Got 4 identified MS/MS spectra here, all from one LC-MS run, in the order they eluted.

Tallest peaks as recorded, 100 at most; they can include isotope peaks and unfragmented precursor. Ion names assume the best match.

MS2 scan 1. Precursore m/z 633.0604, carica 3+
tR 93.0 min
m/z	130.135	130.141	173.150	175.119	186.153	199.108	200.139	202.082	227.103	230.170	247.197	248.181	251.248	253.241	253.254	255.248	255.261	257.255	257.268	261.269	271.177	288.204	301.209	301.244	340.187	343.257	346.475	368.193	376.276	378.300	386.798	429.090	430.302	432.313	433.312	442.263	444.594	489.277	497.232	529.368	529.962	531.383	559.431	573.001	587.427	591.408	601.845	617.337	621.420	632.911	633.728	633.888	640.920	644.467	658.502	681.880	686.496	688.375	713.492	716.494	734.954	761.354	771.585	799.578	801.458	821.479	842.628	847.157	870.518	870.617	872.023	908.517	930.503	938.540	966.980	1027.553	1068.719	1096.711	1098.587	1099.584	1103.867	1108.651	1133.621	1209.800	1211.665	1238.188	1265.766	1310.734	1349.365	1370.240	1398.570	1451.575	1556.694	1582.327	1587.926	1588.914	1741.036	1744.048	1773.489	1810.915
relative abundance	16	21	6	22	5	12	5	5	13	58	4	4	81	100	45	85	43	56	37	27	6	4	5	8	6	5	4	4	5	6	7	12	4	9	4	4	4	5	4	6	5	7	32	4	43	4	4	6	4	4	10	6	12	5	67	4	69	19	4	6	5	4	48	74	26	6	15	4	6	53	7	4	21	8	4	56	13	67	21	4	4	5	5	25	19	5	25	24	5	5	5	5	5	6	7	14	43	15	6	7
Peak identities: y1 175.119, y2 288.204, y4 489.277, y5 617.337, y6 688.375, y7 801.458, y8 930.503, y9 1027.553, y10 1098.587, y11 1211.665, y12 1310.734, b1 587.427, b2 686.496, b3 799.578, b4 870.617, b6 1096.711, b7 1209.800, b8²⁺ 640.920, y2-NH3 271.177, a1 559.431, a2 658.502, a3 771.585, a6 1068.719, int(PE-CO) 199.108, int(SN) 202.082, int(PE) 227.103, int(PEL) 340.187, cleaved tag 230.170, reporter ion 130.135, reporter ion 130.141, y10 isotope 1099.584
Top hit: [TMT6plex]-K[TMT6plex]VLAPELAQSNIR
Confidence: 0.99

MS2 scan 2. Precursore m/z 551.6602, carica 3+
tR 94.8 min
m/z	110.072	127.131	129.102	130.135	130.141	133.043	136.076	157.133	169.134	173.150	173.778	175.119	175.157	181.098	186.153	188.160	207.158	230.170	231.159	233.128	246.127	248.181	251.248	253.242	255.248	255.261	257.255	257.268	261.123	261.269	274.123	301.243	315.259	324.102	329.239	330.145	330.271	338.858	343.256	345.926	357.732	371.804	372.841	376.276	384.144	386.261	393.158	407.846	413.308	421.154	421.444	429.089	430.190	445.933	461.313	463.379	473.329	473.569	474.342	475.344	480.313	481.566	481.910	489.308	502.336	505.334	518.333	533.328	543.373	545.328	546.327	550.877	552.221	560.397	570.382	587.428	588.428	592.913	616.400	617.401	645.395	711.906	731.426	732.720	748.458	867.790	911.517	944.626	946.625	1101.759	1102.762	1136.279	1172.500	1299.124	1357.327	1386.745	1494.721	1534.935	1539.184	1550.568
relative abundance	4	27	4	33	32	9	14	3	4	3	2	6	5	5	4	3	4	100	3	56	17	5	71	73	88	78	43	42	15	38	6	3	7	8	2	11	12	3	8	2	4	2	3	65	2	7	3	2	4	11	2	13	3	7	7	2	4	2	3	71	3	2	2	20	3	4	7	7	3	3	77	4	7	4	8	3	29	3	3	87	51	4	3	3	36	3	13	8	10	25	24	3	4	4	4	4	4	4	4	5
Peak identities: y1 376.276, y2 475.344, y3 588.428, y4 748.458, y5 911.517, b2 489.308, b3 546.327, b4 645.395, y4-NH3 731.426, a1 330.271, a2 461.313, a3 518.333, a4 617.401, int(PYC[Carbamidomethyl]) 421.154, imm. C(cam) 133.043, imm. Y 136.076, cleaved tag 230.170, reporter ion 127.131, reporter ion 130.135, reporter ion 130.141
Top hit: K[TMT6plex]MGVPYC[Carbamidomethyl]IVK[TMT6plex]
Confidence: 0.95

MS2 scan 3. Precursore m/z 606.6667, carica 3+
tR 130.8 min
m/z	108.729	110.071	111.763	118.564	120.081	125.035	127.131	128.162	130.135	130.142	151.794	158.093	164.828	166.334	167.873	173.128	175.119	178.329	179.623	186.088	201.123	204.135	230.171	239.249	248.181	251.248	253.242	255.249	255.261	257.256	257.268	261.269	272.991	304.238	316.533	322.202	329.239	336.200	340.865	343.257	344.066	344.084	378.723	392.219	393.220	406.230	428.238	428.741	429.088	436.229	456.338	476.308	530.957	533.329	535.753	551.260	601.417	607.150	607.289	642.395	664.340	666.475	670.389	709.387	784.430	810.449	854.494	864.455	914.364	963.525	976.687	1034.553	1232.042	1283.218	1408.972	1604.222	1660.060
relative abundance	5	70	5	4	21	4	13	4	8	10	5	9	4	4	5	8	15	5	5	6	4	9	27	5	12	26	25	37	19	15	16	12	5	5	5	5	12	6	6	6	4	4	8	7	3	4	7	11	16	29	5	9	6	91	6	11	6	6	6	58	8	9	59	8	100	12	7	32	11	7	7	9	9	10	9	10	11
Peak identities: y1 175.119, y4 436.229, y5 551.260, y6 664.340, y8 864.455, y9 963.525, y10 1034.553, b1 329.239, b2 476.308, b3 533.329, b4 670.389, b5 784.430, b6²⁺ 428.238, y1-NH3 158.093, a4 642.395, int(SL-CO) 173.128, int(NA) 186.088, int(SL) 201.123, imm. H 110.071, imm. F 120.081, cleaved tag 230.171, reporter ion 127.131, reporter ion 130.135, reporter ion 130.142
Top hit: [TMT6plex]-VFGHNAVSLLN[Deamidated]GGFR
Confidence: 0.99

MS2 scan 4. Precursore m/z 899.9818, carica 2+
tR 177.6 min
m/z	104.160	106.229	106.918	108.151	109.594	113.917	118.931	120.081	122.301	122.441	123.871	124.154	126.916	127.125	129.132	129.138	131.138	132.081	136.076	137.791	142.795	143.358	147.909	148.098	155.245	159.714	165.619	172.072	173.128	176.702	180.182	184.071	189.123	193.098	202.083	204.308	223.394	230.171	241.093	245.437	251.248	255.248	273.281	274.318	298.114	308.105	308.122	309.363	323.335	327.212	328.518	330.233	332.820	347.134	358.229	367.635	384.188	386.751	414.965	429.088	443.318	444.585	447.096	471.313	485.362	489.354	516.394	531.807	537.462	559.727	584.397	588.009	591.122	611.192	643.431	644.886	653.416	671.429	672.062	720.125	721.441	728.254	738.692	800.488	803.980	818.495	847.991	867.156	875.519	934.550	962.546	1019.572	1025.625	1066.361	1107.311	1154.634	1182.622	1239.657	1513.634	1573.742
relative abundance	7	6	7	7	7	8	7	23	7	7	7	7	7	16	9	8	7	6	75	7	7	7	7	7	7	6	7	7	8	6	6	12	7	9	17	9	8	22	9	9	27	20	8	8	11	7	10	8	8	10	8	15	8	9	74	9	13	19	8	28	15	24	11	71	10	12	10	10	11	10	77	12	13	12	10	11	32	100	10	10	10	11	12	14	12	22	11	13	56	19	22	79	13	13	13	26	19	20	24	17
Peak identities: y2 189.123, b1 358.229, b2 471.313, b3 584.397, b4 671.429, b5 818.495, b6 875.519, b7 962.546, b8 1019.572, b10 1239.657, b4-H2O 653.416, b5-H2O 800.488, a1 330.233, a2 443.318, a4 643.431, a7 934.550, int(GN) 172.072, int(NS-H2O) 184.071, int(NS) 202.083, int(SGY) 308.122, imm. F 120.081, imm. Y 136.076, cleaved tag 230.171, reporter ion 127.125, reporter ion 129.132, reporter ion 129.138, reporter ion 131.138
Top hit: [TMT6plex]-QILSFGSGYGGNSLLG
Confidence: 0.99

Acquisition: organism=Cyprinodon variegatus. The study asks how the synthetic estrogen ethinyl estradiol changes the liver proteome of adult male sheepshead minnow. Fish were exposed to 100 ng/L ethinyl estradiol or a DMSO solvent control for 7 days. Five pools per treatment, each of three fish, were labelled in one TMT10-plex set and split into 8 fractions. Sample conditions: run type: fraction series; material: liver; sex: male; TMT mix: 5 ethinyl estradiol 100 ng/L pools and 5 solvent control (DMSO) pools; time: 7 days exposure. The proteins underwent trypsin digestion. Run on LTQ Orbitrap Elite.